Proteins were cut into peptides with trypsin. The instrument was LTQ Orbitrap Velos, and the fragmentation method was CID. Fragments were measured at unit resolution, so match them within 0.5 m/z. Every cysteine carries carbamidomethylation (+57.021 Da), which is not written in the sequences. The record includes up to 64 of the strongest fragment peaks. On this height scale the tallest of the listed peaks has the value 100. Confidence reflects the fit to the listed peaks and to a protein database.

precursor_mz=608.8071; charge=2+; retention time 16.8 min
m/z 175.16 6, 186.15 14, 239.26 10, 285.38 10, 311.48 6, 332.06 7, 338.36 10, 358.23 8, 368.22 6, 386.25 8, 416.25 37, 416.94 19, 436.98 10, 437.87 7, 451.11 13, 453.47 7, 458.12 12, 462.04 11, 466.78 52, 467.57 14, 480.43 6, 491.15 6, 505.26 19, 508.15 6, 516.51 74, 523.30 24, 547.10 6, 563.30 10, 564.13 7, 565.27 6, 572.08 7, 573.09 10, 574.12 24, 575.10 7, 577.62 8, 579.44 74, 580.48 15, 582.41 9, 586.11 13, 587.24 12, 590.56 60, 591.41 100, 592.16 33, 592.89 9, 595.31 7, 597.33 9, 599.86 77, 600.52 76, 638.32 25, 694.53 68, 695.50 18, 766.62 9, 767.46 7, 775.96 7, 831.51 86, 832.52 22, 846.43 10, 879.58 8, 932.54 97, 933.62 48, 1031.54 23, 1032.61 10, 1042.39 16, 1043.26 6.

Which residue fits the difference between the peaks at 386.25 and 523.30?
Taking the difference yields 137.05, in agreement with histidine (H), residue mass 137.06.

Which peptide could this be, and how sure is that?
GQVTHDGALYR
P(correct): 99%

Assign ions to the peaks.
175.16 [y1]; 186.15 [b2]; 338.36 [y2]; 358.23 [a4]; 368.22 [b4-H2O]; 386.25 [b4]; 416.25 [y7²⁺]; 466.78 [y8²⁺]; 505.26 [b5-H2O or y4-NH3]; 516.51 [y9²⁺]; 523.30 [b5]; 579.44 [y5]; 599.86 [parent-H2O²⁺]; 638.32 [b6]; 694.53 [y6]; 695.50 [y6 13C]; 831.51 [y7]; 832.52 [y7 13C]; 879.58 [b9]; 932.54 [y8]; 933.62 [y8 13C]; 1031.54 [y9]; 1032.61 [y9 13C]

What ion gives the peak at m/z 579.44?
m/z 579.44 is identified as y5, representing the last 5 residues (GALYR), charge 1+.

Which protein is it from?
Ethylene-inducing xylanase 3 (EIX3, A0A0G4KL96), residues 135 to 145 (shared; other genes: 5).

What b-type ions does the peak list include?
b2, b4, b5, b6 and b9.

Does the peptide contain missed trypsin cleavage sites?
The peptide contains none.